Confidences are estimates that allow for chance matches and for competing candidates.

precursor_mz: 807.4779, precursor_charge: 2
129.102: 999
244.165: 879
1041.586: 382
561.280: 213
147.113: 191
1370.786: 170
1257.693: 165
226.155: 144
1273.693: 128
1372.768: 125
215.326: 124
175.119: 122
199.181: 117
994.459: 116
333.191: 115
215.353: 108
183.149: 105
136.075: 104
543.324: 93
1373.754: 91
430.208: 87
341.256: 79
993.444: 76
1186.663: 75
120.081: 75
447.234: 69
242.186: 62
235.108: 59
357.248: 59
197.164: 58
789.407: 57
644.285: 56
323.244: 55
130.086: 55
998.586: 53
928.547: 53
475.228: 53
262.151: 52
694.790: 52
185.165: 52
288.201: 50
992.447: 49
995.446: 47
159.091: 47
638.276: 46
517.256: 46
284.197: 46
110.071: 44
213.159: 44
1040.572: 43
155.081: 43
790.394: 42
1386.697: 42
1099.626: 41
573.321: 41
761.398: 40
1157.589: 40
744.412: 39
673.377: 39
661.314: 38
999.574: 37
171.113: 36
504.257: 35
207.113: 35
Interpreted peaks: 129.102 (y1-H2O), 130.086 (y1-NH3), 147.113 (y1), 226.155 (y2-H2O), 242.186 (b2), 244.165 (y2), 323.244 (b3-H2O), 341.256 (b3), 357.248 (y3), 573.321 (y5), 673.377 (b7), 744.412 (b8), 928.547 (b10), 998.586 (y10), 1099.626 (y11), 1186.663 (y12), 1257.693 (b13), 1273.693 (y13), 1370.786 (b14), 1372.768 (y14)
Top candidate: KIVSSTGALALSEIPK
Probability: 0.99
Mods: none; Theoretical neutral mass: 1612.9400 Da; Precursor mass error: +0.8 ppm; Explained intensity: 51%; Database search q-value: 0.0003; Protein match: Dihydrolipoyl dehydrogenase (LOC100830109, I1HLI3); Protein's organism: Brachypodium distachyon; Order taken from the database: K1-I2, L9-A10, S12-E13

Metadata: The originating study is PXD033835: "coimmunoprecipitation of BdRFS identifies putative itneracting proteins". The specimen is from Brachypodium distachyon. Conditions of this sample: material: leaf; health: healthy; extract: co-immunoprecipitation eluate, in-gel trypsin digest. Digested with trypsin. The instrument was Q Exactive HF. Multiply charged fragments may be listed at their singly charged m/z, since the data were charge-deconvoluted.